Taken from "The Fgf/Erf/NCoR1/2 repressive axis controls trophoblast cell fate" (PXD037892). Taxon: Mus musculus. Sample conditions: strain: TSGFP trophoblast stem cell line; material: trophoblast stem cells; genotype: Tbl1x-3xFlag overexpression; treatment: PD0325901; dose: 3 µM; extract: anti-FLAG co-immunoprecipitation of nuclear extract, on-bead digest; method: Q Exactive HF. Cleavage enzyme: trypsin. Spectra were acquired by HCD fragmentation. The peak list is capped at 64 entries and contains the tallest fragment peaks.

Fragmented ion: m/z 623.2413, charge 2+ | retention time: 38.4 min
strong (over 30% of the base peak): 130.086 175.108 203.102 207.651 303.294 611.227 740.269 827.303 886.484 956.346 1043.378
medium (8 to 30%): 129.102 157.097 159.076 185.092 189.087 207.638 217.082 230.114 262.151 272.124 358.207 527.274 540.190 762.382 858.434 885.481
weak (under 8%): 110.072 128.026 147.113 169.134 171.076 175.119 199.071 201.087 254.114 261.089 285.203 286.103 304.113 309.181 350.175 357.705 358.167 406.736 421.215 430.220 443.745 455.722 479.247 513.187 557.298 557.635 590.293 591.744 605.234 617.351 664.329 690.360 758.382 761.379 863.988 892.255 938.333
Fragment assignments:
175.119,y1
262.151,y2
540.190,y4
611.227,y5
740.269,y6
827.303,y7
956.346,y8
1043.378,y9
203.102,b2
938.333,y8-H2O
513.187,y9-H2O++
185.092,b2-H2O
272.124,b3-H2O
175.108,a2
171.076,TS-H2O internal
189.087,TS internal
199.071,SE-H2O internal
201.087,EA internal
217.082,SE internal
286.103,SES-H2O internal
304.113,SES internal
Suggested sequence: TTSESEAC[Methylthio]ESR
How sure: very strong
Formula: C45H76N14O23S2
Monoisotopic mass: 1244.4649 Da
Precursor mass error: +2.5 ppm
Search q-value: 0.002
Source protein: Nucleolar MIF4G domain-containing protein 1 (Nom1, Q3UFM5)
Protein positions: 58-68
Species: Mus musculus
Precursor neutral mass: 1244.468 Da
Stretches of unproven order: C8-E9